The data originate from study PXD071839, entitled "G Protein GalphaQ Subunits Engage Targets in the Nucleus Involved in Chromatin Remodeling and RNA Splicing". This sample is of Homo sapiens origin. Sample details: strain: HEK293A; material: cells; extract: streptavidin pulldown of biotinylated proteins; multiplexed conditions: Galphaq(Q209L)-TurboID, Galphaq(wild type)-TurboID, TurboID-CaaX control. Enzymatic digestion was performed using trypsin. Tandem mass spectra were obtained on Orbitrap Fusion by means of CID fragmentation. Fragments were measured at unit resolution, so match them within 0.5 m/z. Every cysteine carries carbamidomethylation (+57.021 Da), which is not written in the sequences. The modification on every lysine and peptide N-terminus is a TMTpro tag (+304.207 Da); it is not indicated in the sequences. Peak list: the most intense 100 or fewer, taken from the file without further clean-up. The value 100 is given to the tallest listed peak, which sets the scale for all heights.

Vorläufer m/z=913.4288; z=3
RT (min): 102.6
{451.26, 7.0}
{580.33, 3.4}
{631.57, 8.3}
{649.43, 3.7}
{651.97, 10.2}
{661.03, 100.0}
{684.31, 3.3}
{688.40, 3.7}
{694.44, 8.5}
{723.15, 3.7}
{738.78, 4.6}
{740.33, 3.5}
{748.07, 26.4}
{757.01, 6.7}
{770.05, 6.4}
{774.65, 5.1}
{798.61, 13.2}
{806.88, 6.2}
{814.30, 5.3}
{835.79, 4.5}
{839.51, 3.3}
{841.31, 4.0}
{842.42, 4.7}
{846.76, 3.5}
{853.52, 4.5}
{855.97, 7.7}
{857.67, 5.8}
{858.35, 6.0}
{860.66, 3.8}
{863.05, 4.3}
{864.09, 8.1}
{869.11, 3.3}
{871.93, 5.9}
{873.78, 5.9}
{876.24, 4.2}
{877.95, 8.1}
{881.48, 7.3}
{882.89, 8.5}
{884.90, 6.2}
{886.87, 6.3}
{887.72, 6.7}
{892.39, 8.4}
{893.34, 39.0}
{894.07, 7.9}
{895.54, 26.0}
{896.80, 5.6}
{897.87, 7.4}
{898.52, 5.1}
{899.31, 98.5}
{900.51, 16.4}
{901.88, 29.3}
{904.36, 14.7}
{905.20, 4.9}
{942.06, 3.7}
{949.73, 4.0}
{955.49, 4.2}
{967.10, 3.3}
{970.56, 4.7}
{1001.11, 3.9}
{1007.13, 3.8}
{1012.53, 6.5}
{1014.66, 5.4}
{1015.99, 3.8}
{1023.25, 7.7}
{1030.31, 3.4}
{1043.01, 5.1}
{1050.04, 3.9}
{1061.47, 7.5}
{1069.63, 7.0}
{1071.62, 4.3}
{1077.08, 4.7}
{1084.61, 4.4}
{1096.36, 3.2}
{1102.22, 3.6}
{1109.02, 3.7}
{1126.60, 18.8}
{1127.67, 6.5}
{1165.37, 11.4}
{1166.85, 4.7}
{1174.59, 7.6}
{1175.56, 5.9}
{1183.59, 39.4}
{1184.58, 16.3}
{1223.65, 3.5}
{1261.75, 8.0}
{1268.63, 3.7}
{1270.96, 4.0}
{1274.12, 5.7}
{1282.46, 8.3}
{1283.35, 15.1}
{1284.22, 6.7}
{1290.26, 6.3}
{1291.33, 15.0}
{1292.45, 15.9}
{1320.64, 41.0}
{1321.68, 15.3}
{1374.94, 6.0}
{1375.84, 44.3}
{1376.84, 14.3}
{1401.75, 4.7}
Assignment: STSSFSCLSR[+0.9840]HGGGGGGFGGGGFGSR
Reliability: moderate, 80%
Labelled peaks: 631.57 -> b(9)^2, 649.43 -> b(4)-H2O, 651.97 -> y(16)-H2O^2, 661.03 -> y(16)^2, 694.44 -> y(8), 839.51 -> y(19)^2, 864.09 -> b(14)^2, 881.48 -> y(10)-NH3, 892.39 -> b(15)^2, 898.52 -> y(10), 955.49 -> y(11), 1012.53 -> y(12), 1069.63 -> y(13), 1126.60 -> y(14), 1127.67 -> y(14) iso1, 1183.59 -> y(15), 1184.58 -> y(15) iso1, 1261.75 -> b(9), 1320.64 -> y(16), 1321.68 -> y(16) iso1, 1401.75 -> b(10)-NH3